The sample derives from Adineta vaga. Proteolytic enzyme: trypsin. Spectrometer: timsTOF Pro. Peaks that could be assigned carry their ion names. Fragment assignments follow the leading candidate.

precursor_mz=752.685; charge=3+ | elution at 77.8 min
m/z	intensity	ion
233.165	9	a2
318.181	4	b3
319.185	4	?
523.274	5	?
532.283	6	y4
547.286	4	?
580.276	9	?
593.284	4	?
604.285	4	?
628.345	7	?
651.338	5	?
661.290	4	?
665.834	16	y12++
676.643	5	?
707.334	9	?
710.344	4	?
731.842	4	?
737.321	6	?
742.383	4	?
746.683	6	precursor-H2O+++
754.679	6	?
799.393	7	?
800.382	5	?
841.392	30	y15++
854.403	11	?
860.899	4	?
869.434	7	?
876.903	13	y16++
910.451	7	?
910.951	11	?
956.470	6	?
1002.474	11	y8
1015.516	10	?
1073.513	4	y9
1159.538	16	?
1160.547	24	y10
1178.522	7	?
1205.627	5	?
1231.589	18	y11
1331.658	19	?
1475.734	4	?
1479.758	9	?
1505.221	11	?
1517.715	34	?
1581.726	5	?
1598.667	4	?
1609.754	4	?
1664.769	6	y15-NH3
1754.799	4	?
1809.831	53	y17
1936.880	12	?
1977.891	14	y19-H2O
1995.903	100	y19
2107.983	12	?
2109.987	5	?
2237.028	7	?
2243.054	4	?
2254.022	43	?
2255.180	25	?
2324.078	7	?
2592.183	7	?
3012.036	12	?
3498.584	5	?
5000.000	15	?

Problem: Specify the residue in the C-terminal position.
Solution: It is arginine (R).

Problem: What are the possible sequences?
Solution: FIGEGAYGMVASAFDHATQQR
Assignment confidence: 0.99